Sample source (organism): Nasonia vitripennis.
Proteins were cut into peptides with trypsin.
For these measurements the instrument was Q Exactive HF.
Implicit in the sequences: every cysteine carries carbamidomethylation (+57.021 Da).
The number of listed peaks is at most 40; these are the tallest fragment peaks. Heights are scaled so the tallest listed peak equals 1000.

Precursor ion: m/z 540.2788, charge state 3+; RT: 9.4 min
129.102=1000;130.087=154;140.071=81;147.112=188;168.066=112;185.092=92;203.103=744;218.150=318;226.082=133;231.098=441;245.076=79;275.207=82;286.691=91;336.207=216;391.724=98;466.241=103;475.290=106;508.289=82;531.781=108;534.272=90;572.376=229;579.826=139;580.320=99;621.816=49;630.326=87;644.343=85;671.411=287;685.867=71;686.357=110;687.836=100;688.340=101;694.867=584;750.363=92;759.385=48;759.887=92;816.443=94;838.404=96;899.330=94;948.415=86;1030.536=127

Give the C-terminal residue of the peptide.
Lysine, K.

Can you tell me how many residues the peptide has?
Number of residues: 14.

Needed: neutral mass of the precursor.
Subtract 1.00728 from the m/z and multiply the result by 3: 1617.815 Da.

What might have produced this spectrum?
TETEKTEEPVKEAK (near certain, 99%)

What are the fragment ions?
* 147.11 = y1+
* 218.15 = y2+
* 475.29 = y4+
* 671.41 = y6+
* 336.21 = y6++
* 1030.54 = y9+
* 579.83 = y10++
* 644.34 = y11++
* 694.87 = y12++
* 759.39 = y13++
* 231.10 = b2+
* 948.42 = b8+
* 129.10 = y1-H2O+
* 130.09 = y1-NH3+
* 391.72 = y7-H2O++
* 685.87 = y12-H2O++
* 686.36 = y12-NH3++
* 203.10 = a2+
* 534.27 = precursor-H2O+++

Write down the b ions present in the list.
b2 and b8.

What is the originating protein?
Enolase-phosphatase E1 (A0A7M7Q3N3), residues 362 to 375.

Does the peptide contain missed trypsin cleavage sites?
It contains 2, located after K5 and K11.

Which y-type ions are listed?
y1, y2, y4, y6, y9, y10, y11, y12 and y13.